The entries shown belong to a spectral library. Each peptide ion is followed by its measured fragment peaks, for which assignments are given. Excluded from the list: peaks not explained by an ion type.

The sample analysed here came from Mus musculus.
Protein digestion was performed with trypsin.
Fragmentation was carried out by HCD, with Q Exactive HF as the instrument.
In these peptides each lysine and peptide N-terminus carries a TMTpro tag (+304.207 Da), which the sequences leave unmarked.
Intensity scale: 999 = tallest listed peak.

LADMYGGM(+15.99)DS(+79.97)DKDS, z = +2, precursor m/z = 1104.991
604.364 999 "b3+"
418.299 586 "b1+"
305.215 473 "whole tag"
390.304 360 "a1+"
653.381 307 "y3+"
735.404 265 "b4+"
489.336 256 "b2+"
898.467 192 "b5+"
870.473 105 "a5+"
1012.510 95 "b7+"
837.428 93 "y5-H3PO4+"
952.458 82 "y6-H3PO4+"
707.410 64 "a4+"
136.076 53 "imm. Y"
955.489 48 "b6+"
Reliability: very strong

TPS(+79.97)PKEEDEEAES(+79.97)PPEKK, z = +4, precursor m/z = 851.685
603.890 999 "y5++"
406.263 834 "b1+"
451.320 549 "y1+"
572.337 546 "b3-H3PO4+"
305.215 321 "whole tag"
555.363 215 "y4++"
1206.772 120 "y5+"
1109.719 116 "y4+"
378.267 115 "a1+"
737.907 94 "b8-H3PO4++"
903.477 76 "int. PKEED"
442.315 73 "y2++"
883.624 71 "y2+"
638.401 65 "y6-H3PO4++"
902.466 63 "b11-H3PO4++"
227.103 60 "int. PE"
551.349 57 "b5-H3PO4++"
866.948 53 "b10-H3PO4++"
562.353 53 "int. KE"
199.108 52 "int. PE-CO"
802.433 50 "b9-H3PO4++"
659.404 46 "int. PKE"
530.364 45 "int. PK"
Reliability: very strong